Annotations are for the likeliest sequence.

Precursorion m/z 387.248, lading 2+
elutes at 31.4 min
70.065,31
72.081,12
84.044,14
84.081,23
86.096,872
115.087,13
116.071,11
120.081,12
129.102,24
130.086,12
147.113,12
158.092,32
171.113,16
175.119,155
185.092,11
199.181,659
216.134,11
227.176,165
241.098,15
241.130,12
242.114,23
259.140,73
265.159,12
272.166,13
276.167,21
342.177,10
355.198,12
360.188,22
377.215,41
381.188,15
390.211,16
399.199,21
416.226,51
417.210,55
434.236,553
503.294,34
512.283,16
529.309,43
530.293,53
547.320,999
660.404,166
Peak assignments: y1 +R (175.119), y2 +T (276.167), y3 +T (377.215), y4 +G (434.236), y5 +I (547.320), y6 +L (660.404), b2 +LL (227.176), y1-17 (158.092), y2-17 (259.140), y3-17 (360.188), y4-18 (416.226), y4-17 (417.210), y5-18 (529.309), y5-17 (530.293), y5-18^2+ (265.159), a2 (199.181), int(IG) (171.113), imm. L/I (86.096)
Best candidate: LLIGTTR (prob. 99%)
PTMs: none
Elemental formula: C34H64N10O10
Calculated monoisotopic mass: 772.4807 Da
Intensity explained: 91%
Measured neutral mass: 772.481 Da

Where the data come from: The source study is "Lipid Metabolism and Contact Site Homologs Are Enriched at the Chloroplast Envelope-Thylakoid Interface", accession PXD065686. The sample was sourced from Lathyrus oleraceus. Experimental condition: material: chloroplast membrane fraction; extract: sucrose gradient membrane fraction, in-gel tryptic digest. Proteins were proteolysed with trypsin. Instrument for these spectra: Orbitrap Eclipse.